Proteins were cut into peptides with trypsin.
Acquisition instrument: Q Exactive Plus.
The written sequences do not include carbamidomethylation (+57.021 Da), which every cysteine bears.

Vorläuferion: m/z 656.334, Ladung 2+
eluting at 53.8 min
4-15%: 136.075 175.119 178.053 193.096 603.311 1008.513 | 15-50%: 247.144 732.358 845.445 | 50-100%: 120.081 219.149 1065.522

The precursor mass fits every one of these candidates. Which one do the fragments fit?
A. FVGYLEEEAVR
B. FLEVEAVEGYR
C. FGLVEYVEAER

A
Count of matched b and y ions: 7 for A, 1 for B and 3 for C.

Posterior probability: 0.99
Peak identities:
* 219.149 = a2
* 120.081 = immonium F
* 1065.522 = y9
* 845.445 = y7
* 732.358 = y6
* 247.144 = b2
* 136.075 = immonium Y
* 603.311 = y5
* 1008.513 = y8
* 175.119 = y1